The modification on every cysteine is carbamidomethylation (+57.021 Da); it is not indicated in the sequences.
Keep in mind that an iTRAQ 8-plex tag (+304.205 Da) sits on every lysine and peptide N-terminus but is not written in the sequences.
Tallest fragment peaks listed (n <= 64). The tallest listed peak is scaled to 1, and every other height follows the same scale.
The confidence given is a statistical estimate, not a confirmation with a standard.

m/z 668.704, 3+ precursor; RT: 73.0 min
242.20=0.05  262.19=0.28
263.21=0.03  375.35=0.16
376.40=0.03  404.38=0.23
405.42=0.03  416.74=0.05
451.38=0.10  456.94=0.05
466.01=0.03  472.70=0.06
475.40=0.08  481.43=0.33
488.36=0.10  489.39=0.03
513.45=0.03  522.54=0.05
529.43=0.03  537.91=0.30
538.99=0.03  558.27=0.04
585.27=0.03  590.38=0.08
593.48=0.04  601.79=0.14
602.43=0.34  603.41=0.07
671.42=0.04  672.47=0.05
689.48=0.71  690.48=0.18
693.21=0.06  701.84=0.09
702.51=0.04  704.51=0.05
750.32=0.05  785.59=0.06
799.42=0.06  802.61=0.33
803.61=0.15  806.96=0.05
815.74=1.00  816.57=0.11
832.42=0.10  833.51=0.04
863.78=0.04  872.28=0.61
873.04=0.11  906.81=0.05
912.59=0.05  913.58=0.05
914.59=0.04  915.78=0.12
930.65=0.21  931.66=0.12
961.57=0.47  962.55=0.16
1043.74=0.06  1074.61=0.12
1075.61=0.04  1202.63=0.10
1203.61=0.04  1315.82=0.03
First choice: VADNQELQLSNLLSR
Estimated confidence: 0.99
Elemental formula: C78[13C]7H146N25[15N]O29 | Bond coverage: 14 of 14 | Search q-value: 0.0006 | Protein match: Telomerase-binding protein EST1A (Smg6, A6HGP2) | Residues: 640-654
What each peak is: b12++ (815.74) | y6 (689.48) | b13++ (872.28) | b6 (961.57) | y5 (602.43) | b6++ (481.43) | y7 (802.61) | b7++ (537.91) | y2 (262.19) | b1 (404.38) | y8 (930.65) | y6 isotope (690.48) | b6 isotope (962.55) | y3 (375.35) | y7 isotope (803.61) | b8++ (601.79) | b14++ (915.78) | y8 isotope (931.66) | b7 (1074.61) | b5 (832.42) | y4 (488.36) | b8 (1202.63) | b10++ (701.84) | b3 (590.38) | b2 (475.40) | y5 isotope (603.41) | y9 (1043.74) | y6-NH3 (672.47) | b4 (704.51) | y8-H2O++ (456.94) | y9++ (522.54) | y8-NH3 (913.58) | y8-H2O (912.59) | b8 isotope (1203.61) | b7 isotope (1075.61) | b5 isotope (833.51) | y6-H2O (671.42) | y8++ (466.01) | y9-H2O++ (513.45) | b9 (1315.82) | b1 isotope (405.42) | y4 isotope (489.39)

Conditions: The sample analysed here came from Rattus rattus. The sample: material: INS-1E insulinoma cells; strain: INS-1E. Digestion protease: trypsin. For these measurements the instrument was LTQ Orbitrap Velos and fragmentation was done by CID. Fragment m/z values are accurate only to about 0.5.